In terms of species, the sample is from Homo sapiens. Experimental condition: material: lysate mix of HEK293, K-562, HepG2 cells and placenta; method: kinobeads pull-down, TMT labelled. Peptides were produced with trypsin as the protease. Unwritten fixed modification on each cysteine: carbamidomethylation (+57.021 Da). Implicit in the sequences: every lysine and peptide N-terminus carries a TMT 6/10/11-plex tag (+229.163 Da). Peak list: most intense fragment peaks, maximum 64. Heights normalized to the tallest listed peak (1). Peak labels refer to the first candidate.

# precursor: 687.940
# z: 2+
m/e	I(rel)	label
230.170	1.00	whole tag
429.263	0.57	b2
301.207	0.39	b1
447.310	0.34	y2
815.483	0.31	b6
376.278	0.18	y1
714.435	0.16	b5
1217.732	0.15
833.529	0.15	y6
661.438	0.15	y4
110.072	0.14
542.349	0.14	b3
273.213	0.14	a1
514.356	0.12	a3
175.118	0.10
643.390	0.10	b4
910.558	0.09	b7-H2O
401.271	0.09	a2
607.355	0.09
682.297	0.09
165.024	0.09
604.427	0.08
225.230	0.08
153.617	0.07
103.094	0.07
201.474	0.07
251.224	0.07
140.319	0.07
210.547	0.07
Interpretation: AQITATIAK
Assignment confidence: very strong
Close rivals: none found
PTMs: only the fixed ones
Molecular formula: C56[13C]8H113N13[15N]2O17
Theoretical neutral mass: 1373.8648 Da
Source protein: Mitogen-activated protein kinase kinase kinase kinase 3 (MAP4K3, Q8IVH8)
Protein positions: 159-167
Measured neutral mass: 1373.865 Da
Specificity: one end was not made by the enzyme